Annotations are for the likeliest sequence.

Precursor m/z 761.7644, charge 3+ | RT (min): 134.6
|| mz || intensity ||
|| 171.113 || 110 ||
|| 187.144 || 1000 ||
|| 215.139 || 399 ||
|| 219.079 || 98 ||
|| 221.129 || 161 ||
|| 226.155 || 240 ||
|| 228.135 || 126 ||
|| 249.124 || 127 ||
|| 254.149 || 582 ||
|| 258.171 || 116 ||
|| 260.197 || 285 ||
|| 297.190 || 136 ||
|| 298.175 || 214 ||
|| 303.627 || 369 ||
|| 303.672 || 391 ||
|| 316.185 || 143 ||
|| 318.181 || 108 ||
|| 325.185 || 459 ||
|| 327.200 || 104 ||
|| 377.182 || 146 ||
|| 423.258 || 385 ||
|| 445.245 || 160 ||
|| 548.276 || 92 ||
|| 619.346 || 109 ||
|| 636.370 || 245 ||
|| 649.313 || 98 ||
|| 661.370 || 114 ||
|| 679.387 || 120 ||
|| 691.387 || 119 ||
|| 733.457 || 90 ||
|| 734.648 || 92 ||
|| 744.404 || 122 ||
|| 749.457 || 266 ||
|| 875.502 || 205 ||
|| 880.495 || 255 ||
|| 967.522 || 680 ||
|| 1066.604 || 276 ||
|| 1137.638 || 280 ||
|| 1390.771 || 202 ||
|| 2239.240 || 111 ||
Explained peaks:
y2 260.197
y3 423.258
y5 636.370
y6 749.457
y7 880.495
y8 967.522
y9 1066.604
y10 1137.638
y13 1390.771
b2 215.139
b3 316.185
y5-NH3 619.346
b3-H2O 298.175
b4-H2O 445.245
b6-H2O 691.387
b8-H2O 875.502
a2 187.144
int VA 171.113
int SM 219.079
int TF-CO 221.129
int LN 228.135
int TF 249.124
int PGV 254.149
int FVA 318.181
int PGVA 325.185
int LNV 327.200
int NVY 377.182
ID: TLTFFVALPGVAVSMLNVYLK - 99%
Formula: C110H175N23O27S
Calculated mass: 2282.2748 Da
Cleavages seen: 11 of 20
Precursor neutral mass: 2282.271 Da
Order not shown by the fragments: T1-L2, F4-L8, P9-V11, N17-V18, L20-K21

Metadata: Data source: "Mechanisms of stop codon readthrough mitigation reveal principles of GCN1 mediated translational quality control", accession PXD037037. Species listed for the study: Caenorhabditis elegans and Homo sapiens. The proteins were cleaved with trypsin. Which instrument and fragmentation? Q Exactive HF and HCD.